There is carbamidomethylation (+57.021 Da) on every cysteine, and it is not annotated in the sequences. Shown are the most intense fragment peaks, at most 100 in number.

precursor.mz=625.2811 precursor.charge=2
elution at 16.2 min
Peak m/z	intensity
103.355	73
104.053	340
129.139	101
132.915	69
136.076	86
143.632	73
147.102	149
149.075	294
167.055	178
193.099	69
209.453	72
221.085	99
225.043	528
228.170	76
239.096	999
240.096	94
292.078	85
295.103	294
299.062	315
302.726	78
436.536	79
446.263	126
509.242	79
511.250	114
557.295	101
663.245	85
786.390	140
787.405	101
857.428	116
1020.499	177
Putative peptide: MCTAPDQPTTK, 90%
Modified residues: only the fixed ones | Theoretical neutral mass: 1248.5479 Da | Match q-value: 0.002 | Cleavage: one end was not made by the enzyme
Matched peaks: {"104.053": "immonium M", "292.078": "b2+", "446.263": "y4+", "557.295": "y5-NH3+", "786.390": "y7+", "857.428": "y8+"}

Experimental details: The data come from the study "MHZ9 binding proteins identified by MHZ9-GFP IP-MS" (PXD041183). Biological source: Oryza sativa. Recorded for this sample: material: etiolated seedlings; treatment: ethylene; dose: 10 μL/L; time: 8 h ethylene, 2-day-old seedlings; extract: GFP-Trap immunoprecipitation. For digestion, trypsin was used. Mass spectrometer: Q Exactive.